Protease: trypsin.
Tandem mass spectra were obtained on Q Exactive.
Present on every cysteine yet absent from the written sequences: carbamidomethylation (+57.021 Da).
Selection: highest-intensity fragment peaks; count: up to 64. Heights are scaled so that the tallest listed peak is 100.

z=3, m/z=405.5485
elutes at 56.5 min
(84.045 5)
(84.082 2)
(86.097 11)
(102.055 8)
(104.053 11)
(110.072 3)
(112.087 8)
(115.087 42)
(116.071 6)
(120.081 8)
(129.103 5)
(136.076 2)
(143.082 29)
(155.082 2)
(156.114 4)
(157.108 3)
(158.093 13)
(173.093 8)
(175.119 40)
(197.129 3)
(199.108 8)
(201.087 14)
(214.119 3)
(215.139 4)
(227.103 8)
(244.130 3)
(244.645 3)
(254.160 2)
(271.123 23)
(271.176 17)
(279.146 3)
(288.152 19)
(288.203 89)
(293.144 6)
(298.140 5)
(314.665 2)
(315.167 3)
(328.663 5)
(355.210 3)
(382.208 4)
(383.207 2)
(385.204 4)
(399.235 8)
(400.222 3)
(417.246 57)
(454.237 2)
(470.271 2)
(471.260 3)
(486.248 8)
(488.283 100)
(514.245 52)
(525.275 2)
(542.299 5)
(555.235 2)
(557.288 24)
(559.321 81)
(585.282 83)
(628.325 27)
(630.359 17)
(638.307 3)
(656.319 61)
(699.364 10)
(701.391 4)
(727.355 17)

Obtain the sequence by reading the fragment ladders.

The 3+ precursor at m/z 405.5485 corresponds to a neutral mass of 1213.624 Da.

Reading the y ions from the C-terminus, with water plus a proton (19.018) as the start:
y1 175.119: +156.101 = R
y2 288.203: +113.084 = L/I
y3 417.246: +129.043 = E
y4 488.283: +71.037 = A
y5 559.321: +71.038 = A
y6 630.359: +71.038 = A
y7 701.391: +71.032 = A
The gap from the last y ion to the whole peptide (MH+) is 513.24, which corresponds to an unread stretch

b series, reading in from the N-terminus, initial value a proton (1.007):
b2 288.152: +287.145 = tentatively M + R, or T + W, order unknown
b3 385.204: +97.052 = P
b4 514.245: +129.041 = E
b5 585.282: +71.037 = A
b6 656.319: +71.037 = A
b7 727.355: +71.036 = A

That gives [287.145]PEAAAAELR; these steps do not settle the rest. L is written for L/I.

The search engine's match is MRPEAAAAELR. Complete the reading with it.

287.145: MR, 287.142 by calculation
The peptide's calculated mass is 1213.624 Da.

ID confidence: confident
Peak labels: {"E-H2O immonium": 84.05, "L/I immonium": 86.10, "E immonium": 102.06, "M immonium": 104.05, "R-NH3 immonium": 112.09, "int. AA-CO": 115.09, "int. AA": 143.08, "y1-H2O": 157.11, "y1-NH3": 158.09, "int. EA-CO": 173.09, "y1": 175.12, "int. PE-CO": 199.11, "int. EA": 201.09, "int. AAA": 214.12, "int. PE": 227.10, "y4++": 244.65, "int. RP": 254.16, "b2-NH3": 271.12, "y2-NH3": 271.18, "b2": 288.15, "y2": 288.20, "b5++": 293.14, "int. PEA": 298.14, "b6++": 328.66, "int. RPE": 383.21, "b3": 385.20, "y3-H2O": 399.24, "y3-NH3": 400.22, "y3": 417.25, "y4-H2O": 470.27, "y4-NH3": 471.26, "a4": 486.25, "y4": 488.28, "b4": 514.25, "y10++": 542.30, "a5": 557.29, "y5": 559.32, "b5": 585.28, "a6": 628.33, "y6": 630.36, "b6-H2O": 638.31, "b6": 656.32, "a7": 699.36, "y7": 701.39, "b7": 727.36}